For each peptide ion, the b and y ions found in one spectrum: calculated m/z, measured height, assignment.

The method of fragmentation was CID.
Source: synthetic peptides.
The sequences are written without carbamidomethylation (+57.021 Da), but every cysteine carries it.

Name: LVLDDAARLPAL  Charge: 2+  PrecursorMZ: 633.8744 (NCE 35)
	213.16   60 [b(2)]
	300.19   440 [y(3)]
	326.24   20 [b(3)]
	413.28   250 [y(4)]
	413.74   40 [y(8)++]
	427.74   10 [b(8)++]
	441.27   30 [b(4)]
	484.28   60 [b(9)++]
	527.80   260 [y(10)++]
	532.81   130 [b(10)++]
	556.30   60 [b(5)]
	568.33   490 [b(11)++]
	569.38   190 [y(5)]
	577.33   10 [y(11)++]
	640.41   120 [y(6)]
	698.37   100 [b(7)]
	711.45   70 [y(7)]
	826.48   80 [y(8)]
	854.47   320 [b(8)]
	941.51   150 [y(9)]
	967.56   999 [b(9)]
	1054.59   240 [y(10)]
	1135.65   30 [b(11)]

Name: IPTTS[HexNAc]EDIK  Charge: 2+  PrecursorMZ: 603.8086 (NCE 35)
	211.14   30 [b(2)]
	260.20   809 [y(2)]
	312.19   20 [b(3)]
	375.22   50 [y(3)]
	397.69   30 [y(5)++]
	413.24   10 [b(4)]
	504.27   40 [y(4)]
	547.27   509 [y(8)++]
	703.35   30 [b(5)]
	794.38   70 [y(5)]
	832.39   30 [b(6)]
	947.42   999 [b(7)]
	996.47   100 [y(7)]
	1060.50   40 [b(8)]
	1093.53   40 [y(8)]

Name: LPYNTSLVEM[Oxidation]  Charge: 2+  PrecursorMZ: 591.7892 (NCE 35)
	166.05   10 [y(1)]
	295.10   450 [y(2)]
	374.21   40 [b(3)]
	394.16   310 [y(3)]
	488.25   50 [b(4)]
	507.25   80 [y(4)]
	676.33   80 [b(6)]
	695.33   30 [y(6)]
	789.41   310 [b(7)]
	809.37   40 [y(7)]
	888.48   999 [b(8)]
	1017.53   629 [b(9)]

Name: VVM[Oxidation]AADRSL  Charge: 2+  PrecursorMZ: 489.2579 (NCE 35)
	199.14   190 [b(2)]
	219.13   100 [y(2)]
	316.67   10 [y(6)++]
	346.18   370 [b(3)]
	375.24   160 [y(3)]
	380.19   50 [b(7)++]
	390.19   999 [y(7)++]
	417.22   180 [b(4)]
	423.71   280 [b(8)++]
	439.72   190 [y(8)++]
	561.30   370 [y(5)]
	603.28   80 [b(6)]
	632.34   629 [y(6)]
	759.38   90 [b(7)]
	779.37   669 [y(7)]
	846.41   80 [b(8)]
	878.44   20 [y(8)]

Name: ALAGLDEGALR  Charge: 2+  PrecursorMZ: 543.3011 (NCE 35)
	175.12   50 [y(1)]
	185.13   270 [b(2)]
	256.17   310 [b(3)]
	288.20   100 [y(2)]
	313.19   210 [b(4)]
	330.67   50 [y(6)++]
	359.24   110 [y(3)]
	387.21   40 [y(7)++]
	415.72   80 [y(8)++]
	416.26   310 [y(4)]
	426.27   400 [b(5)]
	451.24   999 [y(9)++]
	507.78   210 [y(10)++]
	660.33   899 [y(6)]
	670.34   120 [b(7)]
	727.36   40 [b(8)]
	773.42   210 [y(7)]
	798.40   60 [b(9)]
	830.44   539 [y(8)]
	901.47   749 [y(9)]
	911.48   110 [b(10)]